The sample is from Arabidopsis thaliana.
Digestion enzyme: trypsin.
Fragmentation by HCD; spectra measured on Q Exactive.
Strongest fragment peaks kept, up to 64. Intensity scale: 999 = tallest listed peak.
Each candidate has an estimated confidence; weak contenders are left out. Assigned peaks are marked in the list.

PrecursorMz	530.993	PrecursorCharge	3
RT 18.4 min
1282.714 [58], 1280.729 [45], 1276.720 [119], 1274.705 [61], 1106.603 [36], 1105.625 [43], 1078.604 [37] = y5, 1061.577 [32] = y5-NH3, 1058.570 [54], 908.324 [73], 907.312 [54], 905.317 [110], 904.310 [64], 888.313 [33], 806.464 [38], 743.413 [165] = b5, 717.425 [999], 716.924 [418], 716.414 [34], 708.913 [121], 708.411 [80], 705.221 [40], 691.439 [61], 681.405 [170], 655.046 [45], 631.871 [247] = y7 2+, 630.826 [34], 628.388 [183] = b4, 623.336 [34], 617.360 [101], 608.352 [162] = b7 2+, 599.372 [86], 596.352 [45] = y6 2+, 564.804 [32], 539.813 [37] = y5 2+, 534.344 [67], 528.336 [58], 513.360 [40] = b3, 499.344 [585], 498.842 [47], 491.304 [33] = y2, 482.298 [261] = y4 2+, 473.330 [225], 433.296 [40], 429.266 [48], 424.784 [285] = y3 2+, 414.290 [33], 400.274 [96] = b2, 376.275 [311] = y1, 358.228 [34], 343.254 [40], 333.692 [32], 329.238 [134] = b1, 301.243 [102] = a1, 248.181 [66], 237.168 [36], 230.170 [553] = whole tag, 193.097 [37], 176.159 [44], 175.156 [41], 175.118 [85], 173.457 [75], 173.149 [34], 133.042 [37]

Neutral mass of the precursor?
Neutral mass = 3 × (m/z − 1.00728) = 1589.957 Da.

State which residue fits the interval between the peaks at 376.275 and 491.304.
The gap is 115.029, which matches aspartate (D), residue mass 115.027.

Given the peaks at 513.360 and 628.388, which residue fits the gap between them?
Gap 115.028: aspartate (D), residue mass 115.027.

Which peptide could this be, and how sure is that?
(+229.16)-VAIDDK(+229.16)DK(+229.16)
Conf.: high

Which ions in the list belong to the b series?
b1, b2, b3, b4, b5 and b7.

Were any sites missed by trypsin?
The peptide has 1, after K6.